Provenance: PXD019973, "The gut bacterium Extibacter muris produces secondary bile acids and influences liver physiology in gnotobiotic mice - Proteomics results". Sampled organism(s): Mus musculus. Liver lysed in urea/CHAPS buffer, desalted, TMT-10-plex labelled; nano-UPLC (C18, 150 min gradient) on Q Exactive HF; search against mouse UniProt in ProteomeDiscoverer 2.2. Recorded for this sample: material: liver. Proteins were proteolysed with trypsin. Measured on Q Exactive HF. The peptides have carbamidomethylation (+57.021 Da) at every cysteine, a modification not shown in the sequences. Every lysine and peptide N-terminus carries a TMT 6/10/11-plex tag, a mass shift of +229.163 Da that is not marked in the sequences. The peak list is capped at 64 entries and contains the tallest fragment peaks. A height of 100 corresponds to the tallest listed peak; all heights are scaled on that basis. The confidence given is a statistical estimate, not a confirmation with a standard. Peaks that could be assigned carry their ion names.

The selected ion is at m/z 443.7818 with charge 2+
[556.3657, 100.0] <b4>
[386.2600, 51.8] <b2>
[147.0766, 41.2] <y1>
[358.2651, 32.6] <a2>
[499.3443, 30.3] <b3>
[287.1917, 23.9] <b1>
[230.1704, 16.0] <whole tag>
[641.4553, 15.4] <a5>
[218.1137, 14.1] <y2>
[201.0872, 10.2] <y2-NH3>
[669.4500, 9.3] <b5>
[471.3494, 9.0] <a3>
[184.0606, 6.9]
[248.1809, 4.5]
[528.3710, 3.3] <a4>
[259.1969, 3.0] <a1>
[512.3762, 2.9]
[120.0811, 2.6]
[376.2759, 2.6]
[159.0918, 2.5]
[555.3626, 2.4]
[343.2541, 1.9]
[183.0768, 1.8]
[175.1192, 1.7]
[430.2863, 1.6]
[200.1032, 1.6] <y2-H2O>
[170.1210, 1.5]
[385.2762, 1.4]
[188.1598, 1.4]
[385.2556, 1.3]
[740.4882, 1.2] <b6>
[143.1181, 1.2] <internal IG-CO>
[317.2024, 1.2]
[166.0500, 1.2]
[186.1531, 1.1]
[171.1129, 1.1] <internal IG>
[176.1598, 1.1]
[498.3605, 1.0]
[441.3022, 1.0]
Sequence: GVIGIAQ (confidence 98%)
PTMs: only the fixed ones
Chemical formula: C37[13C]4H72N9[15N]O11
Theoretical neutral mass: 885.5487 Da
Intensity explained: 89%
Cleavages seen: 6 of 6
Protein's organism: Mus musculus
Stretches of unproven order: none